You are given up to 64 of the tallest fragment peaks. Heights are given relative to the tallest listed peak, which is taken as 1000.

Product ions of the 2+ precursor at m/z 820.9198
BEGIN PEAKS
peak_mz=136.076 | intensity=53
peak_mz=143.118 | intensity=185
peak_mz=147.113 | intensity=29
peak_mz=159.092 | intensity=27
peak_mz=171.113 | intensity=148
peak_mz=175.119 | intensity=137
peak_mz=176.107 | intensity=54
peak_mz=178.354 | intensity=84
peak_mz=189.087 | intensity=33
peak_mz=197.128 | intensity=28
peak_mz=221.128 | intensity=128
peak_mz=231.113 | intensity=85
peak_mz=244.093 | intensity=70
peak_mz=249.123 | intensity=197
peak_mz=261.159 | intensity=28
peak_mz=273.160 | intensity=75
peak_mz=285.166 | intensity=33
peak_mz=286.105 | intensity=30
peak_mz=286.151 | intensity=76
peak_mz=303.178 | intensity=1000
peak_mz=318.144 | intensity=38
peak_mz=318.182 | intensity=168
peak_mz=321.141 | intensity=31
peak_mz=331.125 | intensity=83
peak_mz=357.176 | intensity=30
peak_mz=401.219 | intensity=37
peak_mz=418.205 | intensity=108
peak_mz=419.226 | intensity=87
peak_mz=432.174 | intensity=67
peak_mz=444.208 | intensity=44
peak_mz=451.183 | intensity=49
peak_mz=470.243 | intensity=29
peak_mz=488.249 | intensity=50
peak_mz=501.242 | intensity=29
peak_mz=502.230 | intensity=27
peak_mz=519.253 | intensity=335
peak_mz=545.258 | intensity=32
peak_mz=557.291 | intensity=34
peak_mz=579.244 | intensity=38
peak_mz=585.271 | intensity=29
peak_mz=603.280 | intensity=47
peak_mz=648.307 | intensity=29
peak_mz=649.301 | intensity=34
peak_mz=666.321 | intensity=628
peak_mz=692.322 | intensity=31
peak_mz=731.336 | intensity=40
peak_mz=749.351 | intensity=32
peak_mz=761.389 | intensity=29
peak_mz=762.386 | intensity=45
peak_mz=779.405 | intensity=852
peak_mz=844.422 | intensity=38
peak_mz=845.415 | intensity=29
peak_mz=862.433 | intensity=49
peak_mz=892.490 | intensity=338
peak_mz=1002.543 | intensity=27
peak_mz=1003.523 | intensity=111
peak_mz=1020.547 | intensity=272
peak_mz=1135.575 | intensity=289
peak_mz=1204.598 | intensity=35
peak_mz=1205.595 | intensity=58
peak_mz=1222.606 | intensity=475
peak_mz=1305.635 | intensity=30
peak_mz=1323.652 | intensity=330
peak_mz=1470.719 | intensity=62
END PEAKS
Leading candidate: GLFTSDQILFTDQR (0.99)
Formula: C73H113N19O24; Calculated mass: 1639.8206 Da; Error: +2.7 ppm; Matched intensity: 91%; Bond coverage: 12 of 13; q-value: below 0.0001; Protein match: Peroxidase 45 (PER45, Q96522); Position in protein: 265-278; Observed mass: 1639.825 Da; Residues the ladder does not order: G1-L2
Fragment matches: 303.178: y2+ | 779.405: y6+ | 666.321: y5+ | 1222.606: y10+ | 892.490: y7+ | 519.253: y4+ | 1323.652: y11+ | 1135.575: y9+ | 1020.547: y8+ | 249.123: FT internal | 143.118: a2+ | 318.182: b3+ | 171.113: b2+ | 175.119: y1+ | 221.128: FT-CO internal | 1003.523: y8-NH3+ | 418.205: y3+ | 419.226: b4+ | 231.113: FT-H2O internal | 331.125: SDQ internal | 286.151: y2-NH3+ | 244.093: DQ internal | 432.174: TSDQ internal | 1470.719: y12+ | 488.249: b5-H2O+ | 862.433: b8+ | 451.183: FTSD internal | 603.280: b6-H2O+ | 762.386: y6-NH3+ | 444.208: SDQI internal | 731.336: b7-H2O+ | 844.422: b8-H2O+ | 401.219: b4-H2O+ | 1204.598: y10-H2O+ | 649.301: y5-NH3+ | 285.166: y2-H2O+ | 189.087: TS internal | 749.351: b7+ | 357.176: DQI internal | 1305.635: y11-H2O+ | 761.389: y6-H2O+ | 501.242: y4-H2O+ | 648.307: y5-H2O+ | 261.159: LF internal | 502.230: y4-NH3+ | 1002.543: y8-H2O+

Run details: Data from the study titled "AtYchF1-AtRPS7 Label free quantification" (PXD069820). The origin of the sample is Arabidopsis thaliana. The sample: material: whole seedlings; time: 11 days old. Enzyme used for proteolysis: trypsin. Instrument: Orbitrap Fusion Lumos (fragmentation by HCD).